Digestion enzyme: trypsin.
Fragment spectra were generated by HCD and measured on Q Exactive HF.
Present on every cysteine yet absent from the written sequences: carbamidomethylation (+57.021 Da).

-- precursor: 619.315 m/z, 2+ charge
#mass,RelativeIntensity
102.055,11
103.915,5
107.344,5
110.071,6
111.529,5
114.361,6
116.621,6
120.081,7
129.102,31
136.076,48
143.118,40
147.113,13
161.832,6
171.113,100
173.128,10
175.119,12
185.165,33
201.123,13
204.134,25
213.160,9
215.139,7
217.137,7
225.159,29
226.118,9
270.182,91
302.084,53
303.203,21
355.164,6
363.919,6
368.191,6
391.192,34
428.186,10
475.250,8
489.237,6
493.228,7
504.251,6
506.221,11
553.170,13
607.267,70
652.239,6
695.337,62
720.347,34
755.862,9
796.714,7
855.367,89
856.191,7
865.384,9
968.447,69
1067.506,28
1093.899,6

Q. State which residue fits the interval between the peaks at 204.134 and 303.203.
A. Subtraction gives 99.069, which matches the residue mass of valine (V) (99.068).

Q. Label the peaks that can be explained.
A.
mz,ion
147.11,y1 +K
204.13,y2 +G
303.20,y3 +V
475.25,y5 +GD
695.34,y7 +GY
855.37,y8 +C
428.19,y8²⁺
968.45,y9 +I
171.11,b2 +VA
270.18,b3 +V
129.10,y1-H2O
143.12,a2
185.17,internal VI-CO
213.16,internal VI
136.08,Imm-Y

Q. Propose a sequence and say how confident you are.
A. VAVICGYGDVGK
Conf.: very strong
Lower-ranked matches: -

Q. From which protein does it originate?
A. Adenosylhomocysteinase 1 (SAHH1, O23255), residues 264 to 275 (shared; other genes: 4).

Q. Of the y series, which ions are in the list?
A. y1, y2, y3, y5, y7, y8 and y9.

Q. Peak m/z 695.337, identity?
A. mz=695.337; ion=y7; description=the last 7 residues (GYGDVGK), charge 1+